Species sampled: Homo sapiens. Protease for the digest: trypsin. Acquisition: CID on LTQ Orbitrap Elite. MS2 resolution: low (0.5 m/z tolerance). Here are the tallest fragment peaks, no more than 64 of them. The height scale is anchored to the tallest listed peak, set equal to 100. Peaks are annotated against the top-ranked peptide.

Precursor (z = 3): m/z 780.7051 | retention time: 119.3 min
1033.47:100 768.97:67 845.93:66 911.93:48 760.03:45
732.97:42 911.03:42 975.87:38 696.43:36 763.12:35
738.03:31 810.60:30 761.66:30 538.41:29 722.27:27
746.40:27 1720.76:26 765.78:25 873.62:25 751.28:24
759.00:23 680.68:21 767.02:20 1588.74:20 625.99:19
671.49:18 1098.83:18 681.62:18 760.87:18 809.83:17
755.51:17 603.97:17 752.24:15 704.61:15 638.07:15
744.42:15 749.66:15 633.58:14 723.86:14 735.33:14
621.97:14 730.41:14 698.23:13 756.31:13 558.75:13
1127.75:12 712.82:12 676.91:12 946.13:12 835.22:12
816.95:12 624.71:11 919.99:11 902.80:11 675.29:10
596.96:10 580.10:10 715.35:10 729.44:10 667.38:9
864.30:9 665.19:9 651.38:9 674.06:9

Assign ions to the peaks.
y4	538.41
y7 +LNV	864.30
y13++	809.83
y14++ +A	845.93
y15++ +M	911.03
y16++ +E	975.87
y17++ +D	1033.47
y18++ +M	1098.83
y18+++	732.97
b7	722.27
b11-H2O++	596.96

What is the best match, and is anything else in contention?
SGMDEMAVEFLHELNVPFFK [secure]

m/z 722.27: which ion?
m/z 722.27 is identified as b7, representing the first 7 residues (SGMDEMA), charge 1+.

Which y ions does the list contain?
y4, y7, y13, y14, y15, y16, y17 and y18.

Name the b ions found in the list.
b7.

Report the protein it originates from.
N-acetylneuraminate-9-phosphate synthase (NANS, Q9NR45), residues 112 to 131.